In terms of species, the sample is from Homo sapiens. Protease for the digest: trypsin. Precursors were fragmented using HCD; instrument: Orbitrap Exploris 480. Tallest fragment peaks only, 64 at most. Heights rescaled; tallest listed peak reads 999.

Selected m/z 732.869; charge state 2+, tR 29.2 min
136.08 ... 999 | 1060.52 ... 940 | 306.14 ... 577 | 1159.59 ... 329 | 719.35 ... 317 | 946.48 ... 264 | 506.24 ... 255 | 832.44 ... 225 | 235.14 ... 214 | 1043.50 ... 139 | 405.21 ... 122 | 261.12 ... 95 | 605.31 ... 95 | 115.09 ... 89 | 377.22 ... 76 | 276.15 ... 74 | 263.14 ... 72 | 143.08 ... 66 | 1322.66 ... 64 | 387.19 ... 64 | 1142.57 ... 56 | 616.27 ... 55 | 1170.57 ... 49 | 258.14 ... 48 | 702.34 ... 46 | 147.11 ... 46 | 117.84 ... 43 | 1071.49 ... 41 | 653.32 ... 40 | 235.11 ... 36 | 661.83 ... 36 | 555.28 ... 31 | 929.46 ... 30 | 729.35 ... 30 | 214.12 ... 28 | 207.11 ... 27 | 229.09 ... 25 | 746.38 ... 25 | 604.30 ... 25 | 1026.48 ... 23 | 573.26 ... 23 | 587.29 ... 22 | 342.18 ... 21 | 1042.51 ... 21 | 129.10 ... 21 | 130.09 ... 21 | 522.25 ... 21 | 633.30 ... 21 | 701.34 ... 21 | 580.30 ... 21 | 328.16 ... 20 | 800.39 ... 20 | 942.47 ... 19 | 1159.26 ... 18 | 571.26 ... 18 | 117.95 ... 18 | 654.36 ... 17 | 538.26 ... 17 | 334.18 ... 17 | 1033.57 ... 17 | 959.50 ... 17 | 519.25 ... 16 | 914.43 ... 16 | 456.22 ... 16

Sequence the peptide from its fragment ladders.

The uncharged mass of the precursor at m/z 732.869 (2+) is 1463.723 Da.

y series, reading in from the C-terminus, initial value water plus a proton (19.018):
y1 147.11: +128.09 = K
y2 276.15: +129.04 = E
y4 506.24: +230.09 = a gap consistent with E + T, or M + V
y5 605.31: +99.07 = V
y6 719.35: +114.04 = N
y7 832.44: +113.09 = L/I
y8 946.48: +114.04 = N
y10 1159.59: +213.11 = a gap consistent with G + R, or N + V
y11 1322.66: +163.07 = Y
MH+ exceeds the last y ion by 142.07, corresponding to a mass that would fit A + A

In the b series, reading runs from the N-terminus and begins at a proton (1.007):
b2 143.08: +142.07 = a mass that would fit A + A
b3 306.14: +163.06 = Y
b5 519.25: +213.11 = a gap consistent with G + R, or N + V
b6 633.30: +114.05 = N
b7 746.38: +113.08 = L/I
b9 959.50: +213.12 = a gap consistent with G + R, or N + V

From these steps alone: [142.07]Y[213.11]NLNV[230.09]EK. Each L may be isoleucine.

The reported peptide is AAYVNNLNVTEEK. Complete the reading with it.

AA accounts for the 142.07 gap (calc. 142.074).
VN accounts for the 213.11 gap (calc. 213.111).
TE accounts for the 230.09 gap (calc. 230.090).
Peptide mass: 1463.726 Da (calculated).

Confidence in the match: 0.99
Assigned peaks: a2 = 115.09, y1-H2O = 129.10, y1-NH3 = 130.09, imm(Y) = 136.08, b2 = 143.08, y1 = 147.11, int AY-CO = 207.11, int VN = 214.12, int NN = 229.09, int AY = 235.11, int YV-CO = 235.14, y2-H2O = 258.14, int YV = 263.14, y2 = 276.15, b3 = 306.14, int VNN = 328.16, int AYV = 334.18, int NNL = 342.18, y3-H2O = 387.19, int NNLN = 456.22, y4 = 506.24, b5 = 519.25, y9-NH3++ = 522.25, y10++ = 580.30, y5 = 605.31, b6-NH3 = 616.27, b6 = 633.30, y11-NH3++ = 653.32, y11++ = 661.83, y6-H2O = 701.34, y6 = 719.35, b7-NH3 = 729.35, b7 = 746.38, y7 = 832.44, y8-NH3 = 929.46, b9-NH3 = 942.47, y8 = 946.48, b9 = 959.50, y10-NH3 = 1142.57, y10 = 1159.59, y11 = 1322.66